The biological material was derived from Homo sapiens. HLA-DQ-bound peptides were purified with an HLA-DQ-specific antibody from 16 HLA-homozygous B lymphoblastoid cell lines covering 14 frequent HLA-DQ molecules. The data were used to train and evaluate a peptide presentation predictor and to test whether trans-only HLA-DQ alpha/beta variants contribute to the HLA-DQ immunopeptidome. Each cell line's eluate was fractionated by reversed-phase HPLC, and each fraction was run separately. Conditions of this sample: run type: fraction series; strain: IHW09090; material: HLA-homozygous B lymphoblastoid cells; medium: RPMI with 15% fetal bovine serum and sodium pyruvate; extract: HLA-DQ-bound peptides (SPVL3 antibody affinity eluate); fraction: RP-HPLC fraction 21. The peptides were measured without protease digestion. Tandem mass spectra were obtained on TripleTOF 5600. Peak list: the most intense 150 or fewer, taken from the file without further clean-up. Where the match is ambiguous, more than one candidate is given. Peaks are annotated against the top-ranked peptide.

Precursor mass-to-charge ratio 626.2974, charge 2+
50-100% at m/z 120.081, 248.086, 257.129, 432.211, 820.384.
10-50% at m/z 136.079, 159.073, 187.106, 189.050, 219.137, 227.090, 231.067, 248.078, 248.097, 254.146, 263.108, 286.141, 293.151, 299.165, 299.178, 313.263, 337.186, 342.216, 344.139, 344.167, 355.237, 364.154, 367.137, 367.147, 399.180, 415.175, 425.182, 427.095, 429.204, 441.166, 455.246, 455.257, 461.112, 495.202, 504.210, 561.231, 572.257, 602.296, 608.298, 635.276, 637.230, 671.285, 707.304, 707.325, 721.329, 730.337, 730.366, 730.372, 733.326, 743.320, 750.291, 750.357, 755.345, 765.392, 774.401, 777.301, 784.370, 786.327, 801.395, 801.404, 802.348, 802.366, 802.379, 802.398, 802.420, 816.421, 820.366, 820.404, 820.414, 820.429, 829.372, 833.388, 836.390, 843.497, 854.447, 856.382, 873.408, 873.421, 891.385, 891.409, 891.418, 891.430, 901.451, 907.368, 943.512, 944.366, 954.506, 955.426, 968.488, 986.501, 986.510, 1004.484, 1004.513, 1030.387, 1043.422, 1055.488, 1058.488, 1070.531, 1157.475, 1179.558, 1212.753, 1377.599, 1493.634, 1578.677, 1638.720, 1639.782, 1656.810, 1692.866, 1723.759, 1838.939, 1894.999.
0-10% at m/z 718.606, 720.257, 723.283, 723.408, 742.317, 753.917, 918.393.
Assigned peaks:
* 248.086 = y2 +ND
* 432.211 = y4 +AL
* 730.372 = y8
* 801.404 = y9 +A
* 707.304 = b8
* 820.384 = b9 +I
* 891.418 = b10 +A
* 1004.513 = b11 +L
* 344.139 = y3-17
* 415.175 = y4-17
* 784.370 = y9-17
* 504.210 = b5-18
* 561.231 = b6-18
* 802.366 = b9-18
* 873.408 = b10-18
* 986.501 = b11-18
* 120.081 = F immonium
Assignment: STFDAGAGIALND (0.99)
Formula: C53H82N14O21
Monoisotopic mass: 1250.5779 Da
Precursor mass error: +1.9 ppm
Share of listed intensity explained: 22%
From protein: Glyceraldehyde-3-phosphate dehydrogenase (GAPDH, P04406)
Position in protein: 293-305
Taxon: Homo sapiens
Stretches of unproven order: S1-D4, G6-G8, N12-D13